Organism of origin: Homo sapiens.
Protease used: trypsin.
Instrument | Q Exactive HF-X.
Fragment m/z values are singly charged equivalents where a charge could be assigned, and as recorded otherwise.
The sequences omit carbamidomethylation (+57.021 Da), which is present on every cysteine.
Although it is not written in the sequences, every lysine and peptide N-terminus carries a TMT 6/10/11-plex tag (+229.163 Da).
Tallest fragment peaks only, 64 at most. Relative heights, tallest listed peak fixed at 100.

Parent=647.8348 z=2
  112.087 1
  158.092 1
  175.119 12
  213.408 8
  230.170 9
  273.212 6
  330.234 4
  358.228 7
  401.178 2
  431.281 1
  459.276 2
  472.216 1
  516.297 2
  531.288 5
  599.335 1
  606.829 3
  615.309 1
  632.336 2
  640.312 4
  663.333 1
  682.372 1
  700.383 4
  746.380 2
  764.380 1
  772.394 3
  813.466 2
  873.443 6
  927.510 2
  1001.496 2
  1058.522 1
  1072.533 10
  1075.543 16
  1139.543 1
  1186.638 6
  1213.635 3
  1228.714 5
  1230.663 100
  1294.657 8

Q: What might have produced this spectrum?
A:
- QTGM(+15.99)TLNER [0.99]

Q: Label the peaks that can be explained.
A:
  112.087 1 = imm(R-NH3)
  158.092 1 = y1-NH3
  175.119 12 = y1
  213.408 8 = none
  230.170 9 = whole tag
  273.212 6 = none
  330.234 4 = a1
  358.228 7 = b1
  401.178 2 = y3-NH3
  431.281 1 = a2
  459.276 2 = b2
  472.216 1 = none
  516.297 2 = b3
  531.288 5 = y4
  599.335 1 = b4-CH4SO
  606.829 3 = none
  615.309 1 = y5-NH3
  632.336 2 = y5
  640.312 4 = none
  663.333 1 = b4
  682.372 1 = none
  700.383 4 = b5-CH4SO
  746.380 2 = none
  764.380 1 = b5
  772.394 3 = y7-CH4SO
  813.466 2 = b6-CH4SO
  873.443 6 = y8-CH4SO
  927.510 2 = b7-CH4SO
  1001.496 2 = none
  1058.522 1 = none
  1072.533 10 = none
  1075.543 16 = none
  1139.543 1 = none
  1186.638 6 = none
  1213.635 3 = none
  1228.714 5 = none
  1230.663 100 = none
  1294.657 8 = precursor

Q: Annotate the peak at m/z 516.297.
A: m/z 516.297: b3, the first 3 residues (QTG), charge 1+.